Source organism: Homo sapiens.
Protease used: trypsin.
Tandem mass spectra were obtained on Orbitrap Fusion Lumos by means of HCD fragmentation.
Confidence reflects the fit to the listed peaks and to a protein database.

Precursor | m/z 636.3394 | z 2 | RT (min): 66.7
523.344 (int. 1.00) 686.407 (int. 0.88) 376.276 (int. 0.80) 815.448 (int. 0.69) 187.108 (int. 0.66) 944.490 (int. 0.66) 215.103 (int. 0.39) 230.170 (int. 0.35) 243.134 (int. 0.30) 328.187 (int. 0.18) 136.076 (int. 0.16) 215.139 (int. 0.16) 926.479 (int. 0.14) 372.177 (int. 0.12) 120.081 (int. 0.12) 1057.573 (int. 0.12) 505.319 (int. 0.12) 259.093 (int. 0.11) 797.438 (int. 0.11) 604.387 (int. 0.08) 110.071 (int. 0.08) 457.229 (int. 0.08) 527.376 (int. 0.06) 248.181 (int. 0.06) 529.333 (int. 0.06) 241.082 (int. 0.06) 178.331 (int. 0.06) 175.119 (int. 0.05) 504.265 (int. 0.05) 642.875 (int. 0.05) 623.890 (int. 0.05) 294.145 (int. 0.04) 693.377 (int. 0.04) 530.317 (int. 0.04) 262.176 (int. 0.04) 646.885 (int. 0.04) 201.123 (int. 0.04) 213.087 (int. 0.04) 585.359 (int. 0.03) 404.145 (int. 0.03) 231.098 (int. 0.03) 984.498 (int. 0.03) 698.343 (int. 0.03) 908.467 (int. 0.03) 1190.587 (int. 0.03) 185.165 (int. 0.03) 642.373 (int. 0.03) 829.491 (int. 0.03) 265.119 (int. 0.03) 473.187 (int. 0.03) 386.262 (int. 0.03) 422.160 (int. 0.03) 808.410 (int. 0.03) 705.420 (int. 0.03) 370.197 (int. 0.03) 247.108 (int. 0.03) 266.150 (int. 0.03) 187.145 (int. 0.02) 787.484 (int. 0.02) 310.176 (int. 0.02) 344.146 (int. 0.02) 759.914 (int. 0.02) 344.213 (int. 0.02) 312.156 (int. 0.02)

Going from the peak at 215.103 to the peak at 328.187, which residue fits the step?
Gap of 113.084 observed, consistent with residue mass 113.084 for leucine or isoleucine (L/I).

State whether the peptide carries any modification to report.
Yes, namely a TMT 6/10/11-plex tag on K8.

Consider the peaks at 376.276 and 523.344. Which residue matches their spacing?
They sit 147.068 apart, and that matches phenylalanine (F) (residue mass 147.068).

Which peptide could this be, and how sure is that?
DVIEEYFK[+229.1629], 0.99

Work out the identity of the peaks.
376.276: y1+
523.344: y2+
686.407: y3+
815.448: y4+
944.490: y5+
1057.573: y6+
215.103: b2+
328.187: b3+
457.229: b4+
797.438: y4-H2O+
926.479: y5-H2O+
310.176: b3-H2O+
187.108: a2+
215.139: IE-CO internal
231.098: EE-CO internal
241.082: EE-H2O internal
243.134: IE internal
259.093: EE internal
372.177: IEE internal
120.081: imm(F)
136.076: imm(Y)
230.170: whole tag

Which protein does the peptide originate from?
Small ribosomal subunit protein eS12 (RPS12, P25398), residues 122 to 129.

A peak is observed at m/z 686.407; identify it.
The peak at m/z 686.407 is the ion y3+, which here means the last 3 residues (YFK), charge 1+.

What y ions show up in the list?
y1, y2, y3, y4, y5 and y6.

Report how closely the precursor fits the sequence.
From the calculated m/z, 636.3397, an error of -0.4 ppm follows.